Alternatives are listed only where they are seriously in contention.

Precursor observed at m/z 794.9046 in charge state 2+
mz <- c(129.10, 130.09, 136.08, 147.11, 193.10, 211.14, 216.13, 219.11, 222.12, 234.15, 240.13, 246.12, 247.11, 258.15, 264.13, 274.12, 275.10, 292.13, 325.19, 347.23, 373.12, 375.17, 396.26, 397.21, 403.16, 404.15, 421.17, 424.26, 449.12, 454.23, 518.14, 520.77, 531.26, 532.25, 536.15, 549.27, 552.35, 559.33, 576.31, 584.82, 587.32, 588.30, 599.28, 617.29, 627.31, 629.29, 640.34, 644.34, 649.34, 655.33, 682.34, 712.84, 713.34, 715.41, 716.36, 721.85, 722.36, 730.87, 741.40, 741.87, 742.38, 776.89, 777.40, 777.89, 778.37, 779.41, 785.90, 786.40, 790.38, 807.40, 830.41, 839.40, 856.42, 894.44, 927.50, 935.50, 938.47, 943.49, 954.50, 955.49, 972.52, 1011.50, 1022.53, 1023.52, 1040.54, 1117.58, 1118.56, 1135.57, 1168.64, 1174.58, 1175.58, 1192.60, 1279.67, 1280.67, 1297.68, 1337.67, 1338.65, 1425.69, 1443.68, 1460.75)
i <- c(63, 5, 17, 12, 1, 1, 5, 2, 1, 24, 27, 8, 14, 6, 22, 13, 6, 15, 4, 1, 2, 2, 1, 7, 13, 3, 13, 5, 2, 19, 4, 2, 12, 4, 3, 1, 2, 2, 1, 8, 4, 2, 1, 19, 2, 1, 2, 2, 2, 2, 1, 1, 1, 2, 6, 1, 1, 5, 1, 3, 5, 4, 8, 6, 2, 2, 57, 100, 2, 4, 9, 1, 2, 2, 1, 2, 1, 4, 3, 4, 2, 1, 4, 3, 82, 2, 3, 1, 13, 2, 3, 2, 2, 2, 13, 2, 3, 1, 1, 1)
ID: QYEKPLNVYGYSK, 99%
Molecular formula: C74H109N17O22; Theoretical neutral mass: 1587.7933 Da; Matched intensity: 88%; Bonds covered: 12 of 12; Neutral mass: 1587.795 Da
Peak assignments: 129.10 [y1-H2O], 130.09 [y1-NH3], 136.08 [imm Y], 147.11 [y1], 211.14 [internal-PL], 216.13 [y2-H2O], 234.15 [y2], 240.13 [internal-EK-H2O], 258.15 [internal-EK], 264.13 [a2], 274.12 [b2-H2O], 275.10 [b2-NH3], 292.13 [b2], 325.19 [internal-PLN], 397.21 [y3], 403.16 [b3-H2O], 404.15 [b3-NH3], 421.17 [b3], 424.26 [internal-PLNV], 454.23 [y4], 520.77 [y9++], 531.26 [b4-H2O], 532.25 [b4-H2O iso1], 549.27 [b4], 576.31 [y10-NH3++], 584.82 [y10++], 587.32 [internal-PLNVY], 599.28 [y5-H2O], 617.29 [y5], 629.29 [b5-NH3], 640.34 [y11-H2O++], 644.34 [internal-PLNVYG], 649.34 [y11++], 712.84 [b12-H2O++], 713.34 [b12-NH3++], 716.36 [y6], 721.85 [b12++], 722.36 [y12-NH3++], 730.87 [y12++], 741.40 [b6-H2O], 742.38 [b6-NH3], 785.90 [precursor-H2O++], 786.40 [precursor-NH3++], 830.41 [y7], 856.42 [b7-NH3], 943.49 [y8], 954.50 [b8-H2O], 955.49 [b8-NH3], 972.52 [b8], 1022.53 [y9-H2O], 1023.52 [y9-NH3], 1040.54 [y9], 1117.58 [b9-H2O], 1118.56 [b9-NH3], 1168.64 [y10], 1174.58 [b10-H2O], 1175.58 [b10-NH3], 1192.60 [b10], 1279.67 [y11-H2O], 1280.67 [y11-H2O iso1], 1297.68 [y11], 1338.65 [b11-NH3], 1460.75 [y12]

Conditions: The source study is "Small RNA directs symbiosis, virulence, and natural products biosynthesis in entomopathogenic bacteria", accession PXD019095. Organism(s): Photorhabdus laumondii. Digestion: trypsin. The peptides were measured on Q Exactive.